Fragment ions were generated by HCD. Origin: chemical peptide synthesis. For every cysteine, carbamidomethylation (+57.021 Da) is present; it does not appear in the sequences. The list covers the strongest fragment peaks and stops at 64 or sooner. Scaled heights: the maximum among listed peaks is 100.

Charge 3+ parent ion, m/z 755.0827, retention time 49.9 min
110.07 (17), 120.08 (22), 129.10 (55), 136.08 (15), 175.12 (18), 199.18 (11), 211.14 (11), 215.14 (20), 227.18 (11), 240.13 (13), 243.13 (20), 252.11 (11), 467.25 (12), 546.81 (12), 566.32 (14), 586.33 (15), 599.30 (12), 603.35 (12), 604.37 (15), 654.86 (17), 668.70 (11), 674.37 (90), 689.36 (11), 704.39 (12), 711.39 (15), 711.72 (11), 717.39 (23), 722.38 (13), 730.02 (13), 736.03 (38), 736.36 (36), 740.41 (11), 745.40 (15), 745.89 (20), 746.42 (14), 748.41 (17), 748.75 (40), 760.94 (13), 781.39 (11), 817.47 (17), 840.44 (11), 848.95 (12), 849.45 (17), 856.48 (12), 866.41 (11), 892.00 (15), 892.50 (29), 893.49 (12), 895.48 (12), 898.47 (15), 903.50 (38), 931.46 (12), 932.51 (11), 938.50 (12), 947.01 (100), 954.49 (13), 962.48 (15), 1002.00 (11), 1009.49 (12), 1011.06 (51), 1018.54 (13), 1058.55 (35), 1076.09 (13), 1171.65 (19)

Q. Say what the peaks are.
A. 175.12 (y1 +R), 1058.55 (y8), 1171.65 (y9 +L), 586.33 (y9++), 654.86 (y10++ +H), 704.39 (y11++ +V), 760.94 (y12++ +L), 817.47 (y13++ +L), 903.50 (y15++ +GD), 947.01 (y16++ +S), 1011.06 (y17++ +K), 674.37 (y17+++), 717.39 (y18+++ +E), 243.13 (b2 +LE), 856.48 (b8), 546.81 (b10++ +VH), 603.35 (b11++ +L), 215.14 (a2), 110.07 (immonium H), 120.08 (immonium F)

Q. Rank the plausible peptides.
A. LEKSGDLLVHLNCLLFVHR
Probability: 0.99